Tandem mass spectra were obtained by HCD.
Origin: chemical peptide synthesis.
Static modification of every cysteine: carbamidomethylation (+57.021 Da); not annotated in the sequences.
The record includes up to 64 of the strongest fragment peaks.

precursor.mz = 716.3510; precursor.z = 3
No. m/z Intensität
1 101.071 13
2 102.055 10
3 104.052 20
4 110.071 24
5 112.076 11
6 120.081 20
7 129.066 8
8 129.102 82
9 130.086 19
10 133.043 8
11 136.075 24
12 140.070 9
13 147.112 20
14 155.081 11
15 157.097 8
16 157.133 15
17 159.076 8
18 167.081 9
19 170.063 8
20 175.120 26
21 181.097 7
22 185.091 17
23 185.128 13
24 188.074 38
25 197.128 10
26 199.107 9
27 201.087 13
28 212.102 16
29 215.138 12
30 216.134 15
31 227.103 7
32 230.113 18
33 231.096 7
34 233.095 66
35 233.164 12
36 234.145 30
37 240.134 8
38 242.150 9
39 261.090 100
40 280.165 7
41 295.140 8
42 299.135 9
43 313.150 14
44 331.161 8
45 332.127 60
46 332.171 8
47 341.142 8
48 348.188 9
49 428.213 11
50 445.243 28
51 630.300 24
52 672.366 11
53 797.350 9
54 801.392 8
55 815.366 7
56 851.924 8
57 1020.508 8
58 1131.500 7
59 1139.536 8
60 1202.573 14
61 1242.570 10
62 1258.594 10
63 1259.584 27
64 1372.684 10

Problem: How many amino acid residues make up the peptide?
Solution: The peptide is 21 residues long.

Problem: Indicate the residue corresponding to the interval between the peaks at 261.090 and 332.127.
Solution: The gap amounts to 71.037; the matching residue is alanine (A) at residue mass 71.037.

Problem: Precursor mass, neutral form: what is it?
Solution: The neutral mass is 2146.031 Da, from (m/z − 1.00728) × 3.

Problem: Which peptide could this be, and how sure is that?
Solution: MEALTTQLGPGREGSSSPNSK
Confidence: 0.99

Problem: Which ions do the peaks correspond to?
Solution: 101.071 = immonium Q | 102.055 = immonium E | 104.052 = immonium M | 129.102 = y(1)-H2O+ | 130.086 = y(1)-NH3+ | 147.112 = y(1)+ | 155.081 = GP internal | 157.097 = SP-CO internal | 157.133 = AL-CO internal | 167.081 = SP-H2O internal | 185.091 = SP internal | 185.128 = AL internal | 197.128 = LT-H2O internal | 201.087 = EA internal | 212.102 = PN internal | 215.138 = LT internal | 216.134 = y(2)-H2O+ | 230.113 = TQ internal | 233.095 = a(2)+ | 234.145 = y(2)+ | 242.150 = QL internal | 261.090 = b(2)+ | 299.135 = SPN internal | 331.161 = y(3)-NH3+ | 332.127 = b(3)+ | 348.188 = y(3)+ | 428.213 = y(4)-NH3+ | 445.243 = y(4)+ | 630.300 = y(13)++ | 801.392 = y(16)++ | 851.924 = y(17)++ | 1202.573 = y(12)+ | 1242.570 = y(13)-NH3+ | 1259.584 = y(13)+ | 1372.684 = y(14)+